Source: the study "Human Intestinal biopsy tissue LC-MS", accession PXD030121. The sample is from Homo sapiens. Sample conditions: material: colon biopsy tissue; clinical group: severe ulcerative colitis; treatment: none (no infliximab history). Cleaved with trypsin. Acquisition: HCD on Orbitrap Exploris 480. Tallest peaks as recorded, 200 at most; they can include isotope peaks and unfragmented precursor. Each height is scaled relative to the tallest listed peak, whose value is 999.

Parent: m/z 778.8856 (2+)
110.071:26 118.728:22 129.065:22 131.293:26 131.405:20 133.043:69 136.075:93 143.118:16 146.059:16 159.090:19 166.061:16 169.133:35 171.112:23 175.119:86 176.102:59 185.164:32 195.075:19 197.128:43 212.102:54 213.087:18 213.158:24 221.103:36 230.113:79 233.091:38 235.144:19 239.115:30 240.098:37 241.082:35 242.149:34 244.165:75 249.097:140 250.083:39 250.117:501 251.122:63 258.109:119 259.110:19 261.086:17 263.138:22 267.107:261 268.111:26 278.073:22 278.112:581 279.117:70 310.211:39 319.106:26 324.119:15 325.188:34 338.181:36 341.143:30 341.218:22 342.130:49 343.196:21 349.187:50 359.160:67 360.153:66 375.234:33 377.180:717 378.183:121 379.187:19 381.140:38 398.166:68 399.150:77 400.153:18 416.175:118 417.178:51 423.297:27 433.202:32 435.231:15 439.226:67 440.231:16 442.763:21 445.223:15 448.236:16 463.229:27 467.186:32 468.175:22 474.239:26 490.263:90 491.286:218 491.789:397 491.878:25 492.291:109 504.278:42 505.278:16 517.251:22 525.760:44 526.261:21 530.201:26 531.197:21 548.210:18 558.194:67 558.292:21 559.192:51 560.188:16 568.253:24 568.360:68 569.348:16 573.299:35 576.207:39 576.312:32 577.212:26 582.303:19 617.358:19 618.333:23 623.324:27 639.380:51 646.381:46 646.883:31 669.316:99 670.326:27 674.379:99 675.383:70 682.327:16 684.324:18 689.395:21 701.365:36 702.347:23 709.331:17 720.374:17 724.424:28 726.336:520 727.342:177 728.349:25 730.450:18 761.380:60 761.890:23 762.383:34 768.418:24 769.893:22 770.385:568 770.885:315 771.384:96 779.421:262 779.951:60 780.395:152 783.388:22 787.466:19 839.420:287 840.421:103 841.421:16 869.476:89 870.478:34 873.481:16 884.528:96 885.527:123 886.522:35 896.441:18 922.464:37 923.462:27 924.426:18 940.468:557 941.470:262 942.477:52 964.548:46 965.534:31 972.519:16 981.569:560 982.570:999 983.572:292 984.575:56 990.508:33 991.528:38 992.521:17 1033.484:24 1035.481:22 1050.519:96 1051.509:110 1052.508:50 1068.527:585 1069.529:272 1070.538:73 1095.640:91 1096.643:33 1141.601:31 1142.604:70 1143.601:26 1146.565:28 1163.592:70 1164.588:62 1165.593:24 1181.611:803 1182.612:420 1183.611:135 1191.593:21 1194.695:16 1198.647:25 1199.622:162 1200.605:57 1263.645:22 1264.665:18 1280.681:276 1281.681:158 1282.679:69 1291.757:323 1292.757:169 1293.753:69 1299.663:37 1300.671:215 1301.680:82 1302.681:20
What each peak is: 175.119 (y1) | 375.234 (y3) | 504.278 (y4) | 617.358 (y5) | 674.379 (y6) | 787.466 (y7) | 884.528 (y8) | 442.763 (y8(2+)) | 981.569 (y9) | 491.286 (y9(2+)) | 1141.601 (y10) | 1198.647 (y11) | 1299.663 (y12) | 258.109 (b2) | 359.160 (b3) | 416.175 (b4) | 576.207 (b5) | 964.548 (y9-NH3) | 1181.611 (y11-NH3) | 240.098 (b2-H2O) | 241.082 (b2-NH3) | 341.143 (b3-H2O) | 342.130 (b3-NH3) | 398.166 (b4-H2O) | 399.150 (b4-NH3) | 558.194 (b5-H2O) | 1035.481 (b10-H2O) | 230.113 (a2) | 548.210 (a5) | 769.893 (p-H2O(2+)) | 770.385 (p-NH3(2+)) | 319.106 (int. TGC(+57.02)) | 133.043 (Imm-C(cam)) | 259.110 (b2 iso1) | 400.153 (b4-NH3 iso1) | 417.178 (b4 iso1) | 505.278 (y4 iso1) | 559.192 (b5-H2O iso1) | 577.212 (b5 iso1) | 675.383 (y6 iso1) | 770.885 (p-NH3(2+) iso1) | 771.384 (p-NH3(2+) iso2) | 1182.612 (y11-NH3 iso1) | 1183.611 (y11-NH3 iso2)
Proposed peptide: QETGC(+57.02)PPLGLESLR, near certain
Formula: C65H109N19O23S
Calculated mass: 1555.7664 Da
Precursor error: -6.3 ppm
From protein: Probable carboxypeptidase X1 (CPXM1, Q96SM3)
Position in protein: 111-124
Species: Homo sapiens